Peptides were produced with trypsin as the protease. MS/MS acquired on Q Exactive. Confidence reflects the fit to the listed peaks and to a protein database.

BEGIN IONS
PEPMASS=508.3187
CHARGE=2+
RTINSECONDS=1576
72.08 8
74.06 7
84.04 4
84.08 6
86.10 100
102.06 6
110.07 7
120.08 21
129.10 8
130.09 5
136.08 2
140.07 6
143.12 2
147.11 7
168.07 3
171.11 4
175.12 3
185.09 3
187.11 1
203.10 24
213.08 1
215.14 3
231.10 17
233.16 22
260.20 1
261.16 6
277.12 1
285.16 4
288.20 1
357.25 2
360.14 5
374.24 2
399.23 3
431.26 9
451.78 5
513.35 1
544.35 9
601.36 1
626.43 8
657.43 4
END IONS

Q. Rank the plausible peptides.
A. IFEIRPIK, 99%

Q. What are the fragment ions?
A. 84.04: Imm-E-H2O; 84.08: Imm-K-NH3; 86.10: Imm-L/I; 102.06: Imm-E; 120.08: Imm-F; 129.10: y1-H2O; 130.09: y1-NH3; 147.11: y1; 233.16: a2; 260.20: y2; 261.16: b2; 277.12: internal FE; 357.25: y3; 399.23: internal EIR; 451.78: y7++; 513.35: y4; 626.43: y5
Probable co-eluting peptide: TEEILGNLK, 2+, precursor 508.78. Ions: 231.10: b2; 360.14: b3; 431.26: y4; 544.35: y5; 657.43: y6